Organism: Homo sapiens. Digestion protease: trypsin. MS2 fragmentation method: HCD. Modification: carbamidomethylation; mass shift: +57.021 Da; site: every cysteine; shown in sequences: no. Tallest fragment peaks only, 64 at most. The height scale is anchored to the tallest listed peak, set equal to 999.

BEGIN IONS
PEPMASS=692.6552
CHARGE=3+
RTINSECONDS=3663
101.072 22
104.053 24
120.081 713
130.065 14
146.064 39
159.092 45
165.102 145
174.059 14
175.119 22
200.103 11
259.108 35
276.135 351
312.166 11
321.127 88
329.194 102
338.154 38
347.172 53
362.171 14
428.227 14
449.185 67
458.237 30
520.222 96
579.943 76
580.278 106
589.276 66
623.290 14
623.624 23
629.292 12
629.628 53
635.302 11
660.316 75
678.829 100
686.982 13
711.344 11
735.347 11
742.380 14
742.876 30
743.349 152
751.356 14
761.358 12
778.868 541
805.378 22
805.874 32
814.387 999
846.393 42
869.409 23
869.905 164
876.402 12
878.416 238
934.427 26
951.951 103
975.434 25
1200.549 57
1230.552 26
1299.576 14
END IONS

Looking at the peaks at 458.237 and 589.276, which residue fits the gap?
That is a gap of 131.039, so it matches methionine (M) (residue mass 131.040).

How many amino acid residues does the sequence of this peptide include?
Length: 17 residues.

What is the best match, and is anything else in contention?
(ac)-MFQAAERPQEWAMEGPR
Est. probability: 99%

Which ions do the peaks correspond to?
- y(1), 175.12
- y(3), 329.19
- y(3)++, 165.10
- y(4), 458.24
- y(5), 589.28
- y(6), 660.32
- y(7), 846.39
- y(8), 975.43
- y(10), 1200.55
- y(11)++, 678.83
- y(12)++, 743.35
- y(13)++, 778.87
- y(14)++, 814.39
- y(15)++, 878.42
- y(16)++, 951.95
- b(1), 174.06
- b(2), 321.13
- b(3), 449.19
- b(4), 520.22
- b(7), 876.40
- b(10), 1230.55
- y(3)-NH3, 312.17
- y(14)-H2O++, 805.38
- y(14)-NH3++, 805.87
- y(15)-H2O++, 869.41
- y(15)-NH3++, 869.91
- a(1), 146.06
- prec-NH3+++, 686.98
- int. QA, 200.10
- int. FQ, 276.14
- int. FQA, 347.17
- int. AAER, 428.23
- Imm-Q, 101.07
- Imm-M, 104.05
- Imm-F, 120.08
- Imm-W, 159.09

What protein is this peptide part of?
NF-kappa-B inhibitor alpha (NFKBIA, P25963), residues 1 to 17.

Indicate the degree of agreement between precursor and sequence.
The error is +4.1 ppm, given a calculated m/z of 692.6524.